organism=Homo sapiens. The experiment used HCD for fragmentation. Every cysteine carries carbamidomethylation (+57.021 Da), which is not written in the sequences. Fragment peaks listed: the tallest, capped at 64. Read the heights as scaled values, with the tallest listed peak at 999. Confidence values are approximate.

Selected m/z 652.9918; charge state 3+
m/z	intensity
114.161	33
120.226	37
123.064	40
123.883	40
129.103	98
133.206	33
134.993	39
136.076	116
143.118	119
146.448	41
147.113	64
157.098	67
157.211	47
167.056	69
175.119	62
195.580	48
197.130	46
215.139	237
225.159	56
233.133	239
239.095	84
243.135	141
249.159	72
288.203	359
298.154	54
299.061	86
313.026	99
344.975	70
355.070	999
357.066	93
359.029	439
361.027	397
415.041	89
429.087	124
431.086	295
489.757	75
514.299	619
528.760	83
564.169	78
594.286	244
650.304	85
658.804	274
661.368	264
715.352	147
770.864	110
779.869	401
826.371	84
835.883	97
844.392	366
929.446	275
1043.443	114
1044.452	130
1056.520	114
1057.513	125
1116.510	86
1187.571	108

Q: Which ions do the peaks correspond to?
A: y1 +R 175.119 | y2 +I 288.203 | y4 +PE 514.299 | y5 +F 661.368 | y9 1056.520 | y9^2 528.760 | y10 +M 1187.571 | y10^2 594.286 | y11^2 +E 658.804 | y12^2 +L 715.352 | y13^2 +E 779.869 | y14^2 +E 844.392 | y16^2 +GL 929.446 | b2 +VG 157.098 | b14^2 770.864 | y11-NH3^2 650.304 | y14-NH3^2 835.883 | b15-H2O^2 826.371 | a2 129.103 | LE-CO internal 215.139 | LE internal 243.135

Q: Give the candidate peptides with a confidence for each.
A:
1. VGLEELEMSGNHFPEIR | 0.99